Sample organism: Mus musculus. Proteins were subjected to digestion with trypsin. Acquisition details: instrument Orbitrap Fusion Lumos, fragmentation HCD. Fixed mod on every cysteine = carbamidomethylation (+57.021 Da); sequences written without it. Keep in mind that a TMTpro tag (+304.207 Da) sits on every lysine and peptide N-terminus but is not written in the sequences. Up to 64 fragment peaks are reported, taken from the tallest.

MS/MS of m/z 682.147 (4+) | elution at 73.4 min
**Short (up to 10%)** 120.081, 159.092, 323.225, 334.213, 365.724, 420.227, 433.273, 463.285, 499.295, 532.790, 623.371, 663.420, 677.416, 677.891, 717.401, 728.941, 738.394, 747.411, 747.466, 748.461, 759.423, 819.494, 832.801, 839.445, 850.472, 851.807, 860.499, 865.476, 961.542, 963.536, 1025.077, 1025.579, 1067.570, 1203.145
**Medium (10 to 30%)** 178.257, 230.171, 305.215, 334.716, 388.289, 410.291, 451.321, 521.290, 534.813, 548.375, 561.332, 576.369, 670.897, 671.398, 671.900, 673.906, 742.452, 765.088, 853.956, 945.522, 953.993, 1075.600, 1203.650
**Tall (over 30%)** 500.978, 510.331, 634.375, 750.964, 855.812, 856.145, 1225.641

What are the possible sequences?
#1 GTITAASGFDPLRDAEVLRK (prob. 99%)

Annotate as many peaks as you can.
500.978 = y10^3 | 750.964 = y10^2 | 1225.641 = b10 | 510.331 = y6^2 | 451.321 = y1 | 305.215 = tag ion | 742.452 = y10-NH3^2 | 410.291 = y4^2 | 548.375 = a3 | 953.993 = b16^2 | 853.956 = b14^2 | 1075.600 = y17^2 | 576.369 = b3 | 1025.579 = y16^2+i | 677.416 = b4 | 677.891 = parent-NH3^4 | 748.461 = b5 | 819.494 = b6 | 463.285 = b2 | 120.081 = F immonium | 963.536 = b8 | 1025.077 = y16^2 | 717.401 = y17^3

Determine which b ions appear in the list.
b2, b3, b4, b5, b6, b8, b10, b14 and b16.

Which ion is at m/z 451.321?
Assignment for m/z 451.321: y1, i.e. the last residue (K), charge 1+.

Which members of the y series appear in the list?
y1, y4, y6, y10, y16 and y17.